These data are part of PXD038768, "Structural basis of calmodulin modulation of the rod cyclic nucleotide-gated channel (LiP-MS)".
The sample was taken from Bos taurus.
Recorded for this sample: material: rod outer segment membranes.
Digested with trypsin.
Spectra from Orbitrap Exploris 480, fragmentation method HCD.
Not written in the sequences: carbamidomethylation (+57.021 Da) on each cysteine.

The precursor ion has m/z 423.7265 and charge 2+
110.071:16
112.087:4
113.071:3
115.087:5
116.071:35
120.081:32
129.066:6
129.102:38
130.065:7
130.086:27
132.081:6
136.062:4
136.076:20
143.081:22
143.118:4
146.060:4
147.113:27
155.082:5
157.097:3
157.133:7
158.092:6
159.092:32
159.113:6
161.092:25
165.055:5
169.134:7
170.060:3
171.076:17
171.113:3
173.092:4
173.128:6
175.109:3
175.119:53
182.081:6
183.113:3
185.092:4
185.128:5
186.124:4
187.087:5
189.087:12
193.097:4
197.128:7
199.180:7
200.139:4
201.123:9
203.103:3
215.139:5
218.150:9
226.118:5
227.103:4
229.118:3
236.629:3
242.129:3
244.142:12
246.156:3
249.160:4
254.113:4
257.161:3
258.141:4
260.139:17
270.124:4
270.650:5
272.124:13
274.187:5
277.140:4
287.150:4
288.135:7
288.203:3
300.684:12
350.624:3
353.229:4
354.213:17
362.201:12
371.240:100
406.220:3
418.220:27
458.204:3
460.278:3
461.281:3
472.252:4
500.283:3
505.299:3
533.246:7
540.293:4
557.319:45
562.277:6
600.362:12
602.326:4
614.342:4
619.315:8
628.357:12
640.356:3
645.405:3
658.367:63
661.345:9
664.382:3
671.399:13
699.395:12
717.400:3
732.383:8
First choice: STTWPVR 0.99
PTMs: none
Formula: C38H59N11O11
Monoisotopic mass: 845.4396 Da
Error: -1.3 ppm
Matched intensity: 39%
Cleavages seen: 5 of 6
From protein: Clusterin-like protein 1 (CLUL1, Q3ZRW9)
Organism: Bos taurus
Measured neutral mass: 845.438 Da
Order not shown by the fragments: S1-T2
Marked peaks: y1 175.119, y2 274.187, y3 371.240, y4 557.319, y5 658.367, b2 189.087, y1-NH3 158.092, y2-NH3 257.161, y3-H2O 353.229, y3-NH3 354.213, y4-NH3 540.293, y4-NH3^2 270.650, y5-H2O 640.356, b2-H2O 171.076, b3-H2O 272.124, b4-H2O 458.204, a2 161.092, immonium R-NH3 112.087, immonium W 159.092